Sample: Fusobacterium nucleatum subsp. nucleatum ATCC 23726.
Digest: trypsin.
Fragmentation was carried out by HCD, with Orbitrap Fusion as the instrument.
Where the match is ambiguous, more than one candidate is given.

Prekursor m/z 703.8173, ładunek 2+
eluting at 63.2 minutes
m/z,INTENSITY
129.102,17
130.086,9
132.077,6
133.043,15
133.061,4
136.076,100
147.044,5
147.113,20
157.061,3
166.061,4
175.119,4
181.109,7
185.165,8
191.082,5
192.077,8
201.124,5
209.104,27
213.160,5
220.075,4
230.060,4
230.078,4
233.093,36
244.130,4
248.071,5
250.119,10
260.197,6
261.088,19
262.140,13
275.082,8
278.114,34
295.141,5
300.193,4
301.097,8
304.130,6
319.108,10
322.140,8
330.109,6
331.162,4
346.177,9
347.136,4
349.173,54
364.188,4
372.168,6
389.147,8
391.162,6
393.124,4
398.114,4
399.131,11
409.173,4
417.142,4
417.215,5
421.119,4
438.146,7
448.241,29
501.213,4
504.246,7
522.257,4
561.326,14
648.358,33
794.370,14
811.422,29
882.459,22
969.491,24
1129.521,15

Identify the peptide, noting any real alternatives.
YNC[+57.0215]SAYSLVSDK, 0.99

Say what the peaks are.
[(147.113, "y1"), (262.140, "y2"), (349.173, "y3"), (448.241, "y4"), (561.326, "y5"), (648.358, "y6"), (811.422, "y7"), (882.459, "y8"), (969.491, "y9"), (1129.521, "y10"), (278.114, "b2"), (438.146, "b3"), (129.102, "y1-H2O"), (130.086, "y1-NH3"), (244.130, "y2-H2O"), (331.162, "y3-H2O"), (261.088, "b2-NH3"), (421.119, "b3-NH3"), (250.119, "a2"), (185.165, "int. LV-CO"), (201.124, "int. SL"), (213.160, "int. LV"), (220.075, "int. C[+57.0215]S-CO"), (230.060, "int. C[+57.0215]S-H2O"), (248.071, "int. C[+57.0215]S"), (275.082, "int. NC[+57.0215]"), (300.193, "int. SLV"), (301.097, "int. C[+57.0215]SA-H2O"), (304.130, "int. SAY-H2O"), (319.108, "int. C[+57.0215]SA"), (322.140, "int. SAY"), (346.177, "int. YSL-H2O"), (364.188, "int. YSL"), (409.173, "int. SAYS"), (133.043, "imm(C(cam))"), (136.076, "imm(Y)")]

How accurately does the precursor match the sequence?
Theory gives m/z 703.8165; the error is then +1.2 ppm.

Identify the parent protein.
Precorrin-8X methylmutase (cbiC, D5RA12), residues 92 to 103.

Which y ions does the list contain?
y1, y2, y3, y4, y5, y6, y7, y8, y9 and y10.